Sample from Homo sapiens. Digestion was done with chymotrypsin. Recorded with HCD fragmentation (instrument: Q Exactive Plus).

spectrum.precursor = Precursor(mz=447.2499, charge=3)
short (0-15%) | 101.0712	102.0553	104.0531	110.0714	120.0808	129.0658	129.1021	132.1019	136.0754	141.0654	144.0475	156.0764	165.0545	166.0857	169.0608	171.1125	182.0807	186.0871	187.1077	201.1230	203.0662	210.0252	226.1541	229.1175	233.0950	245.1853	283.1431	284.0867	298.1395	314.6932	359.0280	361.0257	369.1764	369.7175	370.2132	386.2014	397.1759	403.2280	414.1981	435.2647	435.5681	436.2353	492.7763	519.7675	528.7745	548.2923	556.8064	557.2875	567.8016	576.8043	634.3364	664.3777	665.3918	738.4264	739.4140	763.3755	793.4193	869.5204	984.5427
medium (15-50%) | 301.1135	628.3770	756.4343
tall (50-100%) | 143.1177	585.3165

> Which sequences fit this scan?
GIGQDIQPKRDL
Confidence: 99%

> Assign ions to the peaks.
[(101.0712, "Imm-Q"), (132.1019, "y1"), (143.1177, "a2"), (171.1125, "b2"), (186.0871, "int. GQ"), (226.1541, "int. PK"), (229.1175, "y2-H2O"), (301.1135, "int. GQD"), (314.6932, "y5 2+"), (369.7175, "y6-H2O 2+"), (386.2014, "y3-NH3"), (403.2280, "y3"), (414.1981, "int. IGQD"), (435.2647, "y7 2+"), (492.7763, "y8 2+"), (548.2923, "y9-NH3 2+"), (556.8064, "y9 2+"), (576.8043, "y10-NH3 2+"), (585.3165, "y10 2+"), (628.3770, "y5"), (738.4264, "y6-H2O"), (739.4140, "y6-NH3"), (756.4343, "y6"), (869.5204, "y7"), (984.5427, "y8")]

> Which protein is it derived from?
Large ribosomal subunit protein eL8 (RPL7A, P62424), residues 40 to 51.

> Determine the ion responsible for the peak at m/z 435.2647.
m/z 435.2647 represents y7 2+, namely the last 7 residues (IQPKRDL), charge 2+.